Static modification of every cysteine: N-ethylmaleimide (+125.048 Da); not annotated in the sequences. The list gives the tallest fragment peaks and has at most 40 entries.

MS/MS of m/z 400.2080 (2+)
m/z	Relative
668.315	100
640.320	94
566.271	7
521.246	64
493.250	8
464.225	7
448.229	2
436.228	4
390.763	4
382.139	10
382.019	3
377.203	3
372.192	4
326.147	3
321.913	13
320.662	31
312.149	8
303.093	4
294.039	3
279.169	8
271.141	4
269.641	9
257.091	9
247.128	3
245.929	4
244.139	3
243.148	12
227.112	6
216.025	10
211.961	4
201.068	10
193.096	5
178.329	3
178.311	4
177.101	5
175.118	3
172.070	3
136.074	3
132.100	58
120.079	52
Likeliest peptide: SRGYGFL (0.90)
Modified residues: none
Chemical formula: C37H54N10O10
Cleavages seen: 4 of 6
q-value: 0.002
Neutral mass: 798.401 Da
Termini: one end was not made by the enzyme
Stretches of unproven order: S1-R2, G3-Y4
Ions assigned:
immonium F	120.079
y(1)	132.100
immonium Y	136.074
b(2)-NH3	227.112
b(2)	244.139
y(2)	279.169
b(6)-NH3^2	326.147
a(4)	436.228
b(4)	464.225
a(5)	493.250
b(5)	521.246
a(6)	640.320
b(6)	668.315

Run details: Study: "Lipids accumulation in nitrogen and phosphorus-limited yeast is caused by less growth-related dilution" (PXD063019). The study covers Yarrowia lipolytica and Rhodotorula toruloides. Experimental condition: strain: IFO0880; material: cells; method: label-free data-dependent acquisition, Orbitrap Fusion Lumos. The proteins had been digested by trypsin. Note that fragmentation was by HCD.